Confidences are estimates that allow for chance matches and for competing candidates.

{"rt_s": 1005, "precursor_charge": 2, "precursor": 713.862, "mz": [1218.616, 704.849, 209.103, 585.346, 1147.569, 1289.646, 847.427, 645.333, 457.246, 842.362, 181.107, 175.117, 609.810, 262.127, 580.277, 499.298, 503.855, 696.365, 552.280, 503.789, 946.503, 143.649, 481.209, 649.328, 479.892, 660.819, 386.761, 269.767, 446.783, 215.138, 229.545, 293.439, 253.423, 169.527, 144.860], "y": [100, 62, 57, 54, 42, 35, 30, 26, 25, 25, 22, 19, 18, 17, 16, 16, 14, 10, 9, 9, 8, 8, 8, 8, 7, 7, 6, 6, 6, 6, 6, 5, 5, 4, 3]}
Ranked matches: {"HAASNVFDKPGQR": "99%"}
Matched intensity: 82%
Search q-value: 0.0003
Measured neutral mass: 1425.709 Da
Order not shown by the fragments: S4-N5, F7-D8, P10-Q12
Fragment ions:
175.117  y1
457.246  y4
585.346  y5
847.427  y7
946.503  y8
1147.569  y10
1218.616  y11
609.810  y11++
1289.646  y12
645.333  y12++
209.103  b2
481.209  b5
580.277  b6
842.362  b8
262.127  b3-H2O
181.107  a2
552.280  a6
704.849  p-H2O++

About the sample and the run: Sample source (organism): Arabidopsis thaliana. Digest: trypsin. The data come from Q Exactive.